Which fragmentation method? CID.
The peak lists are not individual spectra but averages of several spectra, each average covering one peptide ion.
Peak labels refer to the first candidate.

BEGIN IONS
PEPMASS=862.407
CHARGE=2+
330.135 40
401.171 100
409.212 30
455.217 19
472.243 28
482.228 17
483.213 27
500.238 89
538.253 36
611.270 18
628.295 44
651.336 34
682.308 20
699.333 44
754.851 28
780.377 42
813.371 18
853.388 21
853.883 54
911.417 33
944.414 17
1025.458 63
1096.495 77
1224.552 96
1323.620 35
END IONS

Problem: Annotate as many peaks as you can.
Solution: y_3 +FSR 409.21, y_4 +E 538.25, y_5 +L 651.34, y_6 +E 780.38, y_7 +M 911.42, y_8 +N 1025.46, y_9 +A 1096.50, y_10 +Q 1224.55, y_11 +V 1323.62, y_13^2 +NA 754.85, b_3 +SQN 330.14, b_4 +A 401.17, b_5 +V 500.24, b_6 +Q 628.30, b_7 +A 699.33, b_8 +N 813.37, b_9 +M 944.41, b_5-18 482.23, b_5-17 483.21, b_6-17 611.27, b_7-17 682.31, a_5 472.24, precursor-18^2 853.39, precursor-17^2 853.88

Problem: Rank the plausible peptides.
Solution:
1. SQNAVQANMELEFSR (0.99)

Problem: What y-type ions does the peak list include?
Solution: y3, y4, y5, y6, y7, y8, y9, y10, y11 and y13.

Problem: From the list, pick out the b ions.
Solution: b3, b4, b5, b6, b7, b8 and b9.

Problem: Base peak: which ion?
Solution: The peak at m/z 401.171 is assigned to b_4, which represents the first 4 residues (SQNA), charge 1+.